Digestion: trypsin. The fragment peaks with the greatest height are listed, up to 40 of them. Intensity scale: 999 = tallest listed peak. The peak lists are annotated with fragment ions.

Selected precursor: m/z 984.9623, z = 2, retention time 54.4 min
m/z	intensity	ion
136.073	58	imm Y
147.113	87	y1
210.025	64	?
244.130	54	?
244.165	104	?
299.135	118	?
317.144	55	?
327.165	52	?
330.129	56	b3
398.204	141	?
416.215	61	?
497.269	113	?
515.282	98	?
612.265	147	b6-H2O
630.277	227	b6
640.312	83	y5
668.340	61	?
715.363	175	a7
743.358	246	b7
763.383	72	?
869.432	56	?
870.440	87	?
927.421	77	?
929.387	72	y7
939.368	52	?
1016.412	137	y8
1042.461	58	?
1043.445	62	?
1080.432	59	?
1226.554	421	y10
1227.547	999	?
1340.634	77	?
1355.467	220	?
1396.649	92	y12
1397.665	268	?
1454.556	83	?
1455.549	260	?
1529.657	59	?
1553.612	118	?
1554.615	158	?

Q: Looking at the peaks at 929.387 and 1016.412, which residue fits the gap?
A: Spacing 87.025 -> serine (S), residue mass 87.032.

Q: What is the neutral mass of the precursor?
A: 1967.910 Da, obtained as 2 × (m/z − 1.00728).

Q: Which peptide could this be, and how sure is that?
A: (ac)-ADTDKGLPISC(cam)EC(cam)GYIK - 90%

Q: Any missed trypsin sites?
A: No cut occurred after K5, so the count is 1.

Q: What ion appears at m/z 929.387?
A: m/z 929.387: y7, the last 7 residues (CECGYIK), charge 1+.

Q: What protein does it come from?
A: CENP-V/GFA domain-containing protein (SMACR_01049, A0A8S8ZWY5), residues 2 to 18.

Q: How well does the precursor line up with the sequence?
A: Compared with the calculated m/z (984.9557), the error amounts to +6.7 ppm.